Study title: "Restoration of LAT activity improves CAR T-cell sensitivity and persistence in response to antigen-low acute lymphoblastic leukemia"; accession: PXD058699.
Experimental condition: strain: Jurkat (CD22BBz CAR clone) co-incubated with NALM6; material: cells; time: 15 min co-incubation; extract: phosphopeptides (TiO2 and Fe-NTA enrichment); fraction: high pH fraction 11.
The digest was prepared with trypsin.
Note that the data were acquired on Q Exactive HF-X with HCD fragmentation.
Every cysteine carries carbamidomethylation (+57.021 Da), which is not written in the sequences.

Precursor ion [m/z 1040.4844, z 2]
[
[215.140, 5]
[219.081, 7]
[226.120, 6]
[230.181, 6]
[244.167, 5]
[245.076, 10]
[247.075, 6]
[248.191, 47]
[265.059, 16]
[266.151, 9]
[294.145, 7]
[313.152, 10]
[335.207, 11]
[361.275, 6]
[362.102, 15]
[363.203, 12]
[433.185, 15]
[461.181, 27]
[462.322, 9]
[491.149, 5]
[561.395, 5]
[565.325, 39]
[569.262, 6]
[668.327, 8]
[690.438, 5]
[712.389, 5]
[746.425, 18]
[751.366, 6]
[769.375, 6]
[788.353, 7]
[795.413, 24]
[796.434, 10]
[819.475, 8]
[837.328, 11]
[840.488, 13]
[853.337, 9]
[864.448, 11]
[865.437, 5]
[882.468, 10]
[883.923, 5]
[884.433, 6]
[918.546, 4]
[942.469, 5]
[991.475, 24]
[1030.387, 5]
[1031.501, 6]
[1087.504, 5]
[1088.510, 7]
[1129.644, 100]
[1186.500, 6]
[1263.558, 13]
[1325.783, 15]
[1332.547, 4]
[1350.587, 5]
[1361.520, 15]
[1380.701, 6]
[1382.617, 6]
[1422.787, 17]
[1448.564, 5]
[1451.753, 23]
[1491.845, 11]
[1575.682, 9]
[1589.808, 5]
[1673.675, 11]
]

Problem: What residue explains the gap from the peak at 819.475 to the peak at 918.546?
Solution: Between the peaks lies a gap of 99.071, matching valine (V), for which the residue mass is 99.068.

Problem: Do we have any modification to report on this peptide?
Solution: Yes, it carries phosphorylation on S6 and a SILAC label on K18.

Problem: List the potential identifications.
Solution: DMDEPS[Phospho]PVPNVEEVTLPK[Label:2H(4)]
Match confidence: 0.99
Not ruled out: n/a

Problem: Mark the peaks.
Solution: y2 (248.191); y3 (361.275); y4 (462.322); y5 (561.395); y6 (690.438); y7 (819.475); y8 (918.546); y10 (1129.644); y10(2+) (565.325); y14 (1589.808); y14(2+) (795.413); b2 (247.075); b3 (362.102); b4 (491.149); y2-H2O (230.181); y14-H3PO4 (1491.845); y14-H3PO4(2+) (746.425); b8-H3PO4 (853.337); a2 (219.081); internal TL (215.140); internal DE (245.076); internal PS[Phospho] (265.059); internal PS[Phospho]PV (461.181); internal PNVEE (569.262); internal PNVEEV (668.327)

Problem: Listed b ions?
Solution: b2, b3 and b4.

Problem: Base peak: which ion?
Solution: Identity of m/z 1129.644: y10 - the last 10 residues (PNVEEVTLPK), charge 1+.

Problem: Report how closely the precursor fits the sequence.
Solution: Theory gives m/z 1040.4783; the error is then +5.8 ppm.

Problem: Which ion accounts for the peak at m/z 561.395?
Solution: m/z 561.395 is y5: the last 5 residues (VTLPK), charge 1+.